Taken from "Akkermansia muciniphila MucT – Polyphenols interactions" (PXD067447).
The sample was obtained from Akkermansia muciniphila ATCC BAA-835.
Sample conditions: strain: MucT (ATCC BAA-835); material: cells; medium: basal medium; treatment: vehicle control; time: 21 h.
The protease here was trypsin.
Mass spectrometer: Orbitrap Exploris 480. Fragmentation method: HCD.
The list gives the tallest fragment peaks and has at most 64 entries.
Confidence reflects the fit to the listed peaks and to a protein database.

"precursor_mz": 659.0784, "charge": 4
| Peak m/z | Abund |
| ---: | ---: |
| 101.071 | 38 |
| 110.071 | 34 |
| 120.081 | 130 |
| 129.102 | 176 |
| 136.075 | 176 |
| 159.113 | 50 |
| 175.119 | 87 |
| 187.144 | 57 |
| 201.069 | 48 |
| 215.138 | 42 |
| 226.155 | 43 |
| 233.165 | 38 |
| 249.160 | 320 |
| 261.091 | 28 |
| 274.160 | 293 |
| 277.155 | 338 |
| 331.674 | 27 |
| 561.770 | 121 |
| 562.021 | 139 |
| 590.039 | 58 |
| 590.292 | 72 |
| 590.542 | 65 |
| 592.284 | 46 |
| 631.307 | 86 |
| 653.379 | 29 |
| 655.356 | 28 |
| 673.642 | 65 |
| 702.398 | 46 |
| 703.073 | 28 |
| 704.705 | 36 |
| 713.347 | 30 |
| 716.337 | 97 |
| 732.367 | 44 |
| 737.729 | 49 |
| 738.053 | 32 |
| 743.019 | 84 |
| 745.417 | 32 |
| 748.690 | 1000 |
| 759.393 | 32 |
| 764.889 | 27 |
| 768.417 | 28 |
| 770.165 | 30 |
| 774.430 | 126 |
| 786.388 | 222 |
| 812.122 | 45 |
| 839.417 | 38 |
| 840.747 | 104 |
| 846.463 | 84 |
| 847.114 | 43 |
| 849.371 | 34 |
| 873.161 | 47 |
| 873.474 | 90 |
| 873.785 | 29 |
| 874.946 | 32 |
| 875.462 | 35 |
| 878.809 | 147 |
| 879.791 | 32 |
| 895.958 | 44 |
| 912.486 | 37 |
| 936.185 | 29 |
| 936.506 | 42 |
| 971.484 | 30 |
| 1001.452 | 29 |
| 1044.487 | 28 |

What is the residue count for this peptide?
The peptide has 21 residues.

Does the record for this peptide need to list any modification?
No modification to report.

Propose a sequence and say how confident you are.
IYLPKEDMDRFGYTLEDLRCR
Match confidence: firm

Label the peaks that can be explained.
120.08: Imm-F | 136.08: Imm-Y | 175.12: y1 | 187.14: TL-CO internal | 215.14: TL internal | 226.16: PK internal | 249.16: a2 | 274.16: y4++ | 277.16: b2 | 331.67: y5++ | 561.77: y18++++ | 562.02: y18++++ iso1 | 590.04: y19++++ | 590.29: y19++++ iso1 | 590.54: y19++++ iso2 | 592.28: y14+++ | 673.64: y16+++ | 716.34: y17+++ | 748.69: y18+++ | 764.89: y12++ | 786.39: y19+++ | 840.75: y20+++ | 1001.45: y16-NH3++